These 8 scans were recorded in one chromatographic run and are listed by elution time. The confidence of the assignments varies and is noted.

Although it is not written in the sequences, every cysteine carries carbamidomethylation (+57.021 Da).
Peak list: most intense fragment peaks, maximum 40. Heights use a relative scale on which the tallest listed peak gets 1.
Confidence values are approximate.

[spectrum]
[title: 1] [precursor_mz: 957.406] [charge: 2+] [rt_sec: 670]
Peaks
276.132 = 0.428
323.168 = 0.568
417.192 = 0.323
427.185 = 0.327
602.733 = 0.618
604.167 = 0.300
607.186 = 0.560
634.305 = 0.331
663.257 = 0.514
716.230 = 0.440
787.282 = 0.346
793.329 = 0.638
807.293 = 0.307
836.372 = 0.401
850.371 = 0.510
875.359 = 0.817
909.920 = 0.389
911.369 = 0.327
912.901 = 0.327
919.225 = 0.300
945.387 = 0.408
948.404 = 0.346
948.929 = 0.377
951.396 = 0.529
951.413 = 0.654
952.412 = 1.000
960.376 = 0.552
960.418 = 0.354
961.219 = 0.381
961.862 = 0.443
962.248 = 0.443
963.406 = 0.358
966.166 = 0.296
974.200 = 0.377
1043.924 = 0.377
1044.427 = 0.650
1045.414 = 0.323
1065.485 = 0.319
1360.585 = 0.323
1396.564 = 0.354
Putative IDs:
#1 GCSTLDDTIGTCNDEKK	0.60
Matched peaks: 875.359 b16-H2O²⁺; 945.387 b9-H2O; 948.404 parent-H2O²⁺; 951.413 y8; 963.406 b9

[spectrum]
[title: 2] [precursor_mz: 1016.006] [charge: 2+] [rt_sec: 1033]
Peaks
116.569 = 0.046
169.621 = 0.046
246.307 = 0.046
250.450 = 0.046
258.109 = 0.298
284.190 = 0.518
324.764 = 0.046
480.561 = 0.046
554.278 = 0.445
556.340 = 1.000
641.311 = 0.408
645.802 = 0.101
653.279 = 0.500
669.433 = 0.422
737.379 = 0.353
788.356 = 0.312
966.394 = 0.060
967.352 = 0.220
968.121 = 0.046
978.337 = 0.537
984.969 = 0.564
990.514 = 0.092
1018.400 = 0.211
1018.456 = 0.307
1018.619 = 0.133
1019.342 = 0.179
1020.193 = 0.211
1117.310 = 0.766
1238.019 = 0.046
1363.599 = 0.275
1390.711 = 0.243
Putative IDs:
#1 VPVEESETGPYSSIPSKPK	0.60
Matched peaks: 554.278 b5; 556.340 y5; 641.311 b6; 1390.711 y13

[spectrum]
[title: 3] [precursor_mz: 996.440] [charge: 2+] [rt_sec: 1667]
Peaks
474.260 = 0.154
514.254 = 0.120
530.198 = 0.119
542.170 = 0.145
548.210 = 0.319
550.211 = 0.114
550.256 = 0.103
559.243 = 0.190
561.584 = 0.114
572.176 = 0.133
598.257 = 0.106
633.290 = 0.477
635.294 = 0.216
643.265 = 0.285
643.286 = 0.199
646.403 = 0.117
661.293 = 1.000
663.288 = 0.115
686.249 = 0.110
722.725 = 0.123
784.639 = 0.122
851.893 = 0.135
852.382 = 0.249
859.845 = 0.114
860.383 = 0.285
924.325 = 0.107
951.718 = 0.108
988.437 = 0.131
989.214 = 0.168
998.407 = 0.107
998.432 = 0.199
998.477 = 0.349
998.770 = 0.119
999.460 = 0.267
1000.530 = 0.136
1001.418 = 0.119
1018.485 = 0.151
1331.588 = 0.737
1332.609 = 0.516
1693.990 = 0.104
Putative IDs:
#1 SMASGGGIPTDDEQATGLER	0.90
Matched peaks: 474.260 y4; 530.198 b7-H2O; 548.210 b7; 643.286 b8-H2O; 661.293 b8; 851.893 y17²⁺; 1018.485 y9; 1331.588 y12

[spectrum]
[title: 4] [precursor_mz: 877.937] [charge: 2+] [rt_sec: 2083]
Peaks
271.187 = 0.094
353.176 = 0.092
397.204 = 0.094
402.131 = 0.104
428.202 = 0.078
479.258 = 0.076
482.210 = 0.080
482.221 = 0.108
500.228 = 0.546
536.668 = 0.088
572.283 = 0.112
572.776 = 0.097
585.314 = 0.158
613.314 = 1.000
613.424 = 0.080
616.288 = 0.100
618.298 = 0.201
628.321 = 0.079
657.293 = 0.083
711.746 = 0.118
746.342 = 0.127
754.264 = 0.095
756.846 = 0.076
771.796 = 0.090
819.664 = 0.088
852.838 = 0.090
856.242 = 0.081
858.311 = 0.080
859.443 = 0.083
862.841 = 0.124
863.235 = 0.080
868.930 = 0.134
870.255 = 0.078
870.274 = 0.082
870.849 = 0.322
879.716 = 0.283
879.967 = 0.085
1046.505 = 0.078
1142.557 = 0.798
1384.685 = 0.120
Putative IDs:
#1 SPSVELPGEIQSPSAEK	0.90
Matched peaks: 353.176 b4-H2O; 397.204 ELPG internal; 482.221 b5-H2O; 500.228 b5; 585.314 a6; 613.314 b6; 618.298 y6; 628.321 y12²⁺; 859.443 y8; 868.930 parent-H2O²⁺; 1142.557 y11; 1384.685 y13

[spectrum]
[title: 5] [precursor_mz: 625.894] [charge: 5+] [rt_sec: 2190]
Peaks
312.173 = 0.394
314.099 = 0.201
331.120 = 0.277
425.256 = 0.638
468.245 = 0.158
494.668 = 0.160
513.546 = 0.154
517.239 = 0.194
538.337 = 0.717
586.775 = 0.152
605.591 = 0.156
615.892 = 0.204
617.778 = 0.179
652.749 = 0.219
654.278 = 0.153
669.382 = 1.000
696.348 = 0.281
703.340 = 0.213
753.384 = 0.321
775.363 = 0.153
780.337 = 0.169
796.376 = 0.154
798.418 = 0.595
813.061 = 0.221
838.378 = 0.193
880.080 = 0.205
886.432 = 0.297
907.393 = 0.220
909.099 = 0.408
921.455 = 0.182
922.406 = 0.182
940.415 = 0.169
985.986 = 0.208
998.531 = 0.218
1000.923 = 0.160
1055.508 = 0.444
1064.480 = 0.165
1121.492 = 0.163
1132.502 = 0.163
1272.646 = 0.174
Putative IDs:
#1 SQDASSNLSQHEAAGHPHSWSLEMLLHR	0.90
Matched peaks: 312.173 y2; 314.099 b3-NH3; 331.120 b3; 425.256 y3; 538.337 y4; 669.382 y5; 696.348 y11-NH3²⁺; 703.340 y18³⁺; 753.384 y12²⁺; 798.418 y6; 921.455 y16²⁺; 985.986 y17²⁺; 998.531 y8

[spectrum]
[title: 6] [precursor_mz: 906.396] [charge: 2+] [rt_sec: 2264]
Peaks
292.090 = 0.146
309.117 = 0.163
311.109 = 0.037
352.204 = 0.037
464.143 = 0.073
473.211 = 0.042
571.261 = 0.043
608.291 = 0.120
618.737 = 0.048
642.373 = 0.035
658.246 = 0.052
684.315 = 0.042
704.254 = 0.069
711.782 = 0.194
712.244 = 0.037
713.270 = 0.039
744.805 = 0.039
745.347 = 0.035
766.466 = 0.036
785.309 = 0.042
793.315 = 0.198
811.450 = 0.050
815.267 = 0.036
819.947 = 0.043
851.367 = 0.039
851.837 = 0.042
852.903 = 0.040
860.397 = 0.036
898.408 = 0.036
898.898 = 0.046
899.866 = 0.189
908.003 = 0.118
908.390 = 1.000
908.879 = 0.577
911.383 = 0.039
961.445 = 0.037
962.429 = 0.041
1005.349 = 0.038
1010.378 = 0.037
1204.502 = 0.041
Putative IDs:
#1 LIYWDCTDHGEAFGK	0.90
Matched peaks: 608.291 y6; 618.737 y11²⁺; 711.782 y12²⁺; 745.347 y7; 793.315 y13²⁺; 851.367 b6; 860.397 y8; 961.445 y9; 1204.502 b9

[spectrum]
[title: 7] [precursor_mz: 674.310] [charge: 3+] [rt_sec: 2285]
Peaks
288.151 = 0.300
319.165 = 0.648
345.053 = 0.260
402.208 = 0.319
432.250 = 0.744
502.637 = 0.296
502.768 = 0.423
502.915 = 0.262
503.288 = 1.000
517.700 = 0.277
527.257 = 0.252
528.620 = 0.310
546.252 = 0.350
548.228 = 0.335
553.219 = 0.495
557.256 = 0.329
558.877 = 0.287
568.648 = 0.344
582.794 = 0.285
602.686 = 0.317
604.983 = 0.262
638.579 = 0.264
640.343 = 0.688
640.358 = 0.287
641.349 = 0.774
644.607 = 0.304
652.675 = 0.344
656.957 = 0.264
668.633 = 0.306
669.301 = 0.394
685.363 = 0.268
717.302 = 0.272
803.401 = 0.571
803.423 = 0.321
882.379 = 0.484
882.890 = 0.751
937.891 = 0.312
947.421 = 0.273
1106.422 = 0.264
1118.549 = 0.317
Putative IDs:
#1 KEDSEQWDSIYHALGSR	0.90
Matched peaks: 319.165 y3; 402.208 y7²⁺; 432.250 y4; 503.288 y5; 553.219 b9²⁺; 640.358 y6; 668.633 parent-NH3³⁺; 717.302 b6; 803.423 y7; 882.379 y15²⁺; 1118.549 y10

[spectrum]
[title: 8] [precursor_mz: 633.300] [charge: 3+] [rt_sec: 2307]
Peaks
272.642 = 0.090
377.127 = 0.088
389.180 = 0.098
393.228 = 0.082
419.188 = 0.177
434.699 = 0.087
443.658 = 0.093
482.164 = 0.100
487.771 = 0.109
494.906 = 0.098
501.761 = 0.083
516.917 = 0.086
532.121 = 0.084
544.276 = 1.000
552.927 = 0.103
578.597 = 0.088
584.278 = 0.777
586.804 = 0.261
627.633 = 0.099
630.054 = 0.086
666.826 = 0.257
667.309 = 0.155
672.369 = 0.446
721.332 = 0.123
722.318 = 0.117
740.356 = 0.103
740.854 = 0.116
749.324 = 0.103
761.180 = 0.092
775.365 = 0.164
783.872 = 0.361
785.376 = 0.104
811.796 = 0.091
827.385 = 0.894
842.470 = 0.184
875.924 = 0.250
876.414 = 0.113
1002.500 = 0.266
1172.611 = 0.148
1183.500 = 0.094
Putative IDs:
#1 FPSSFCGICGLKPTGNR	0.99
Matched peaks: 272.642 y5²⁺; 393.228 y7²⁺; 419.188 b4; 482.164 SSFC internal; 501.761 y9²⁺; 544.276 y5; 584.278 y16³⁺; 586.804 y11²⁺; 627.633 parent-NH3³⁺; 666.826 y12²⁺; 672.369 y6; 740.356 y13²⁺; 740.854 y13²⁺ M+1; 775.365 y14-NH3²⁺; 783.872 y14²⁺; 827.385 y15²⁺; 842.470 y8; 875.924 y16²⁺; 1002.500 y9; 1172.611 y11

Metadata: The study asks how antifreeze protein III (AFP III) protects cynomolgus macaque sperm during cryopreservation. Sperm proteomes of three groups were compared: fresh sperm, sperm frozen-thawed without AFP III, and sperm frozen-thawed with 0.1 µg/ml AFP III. Experimental condition: organism: Macaca fascicularis; material: sperm. The proteins underwent trypsin digestion. The measurements were made on timsTOF Pro.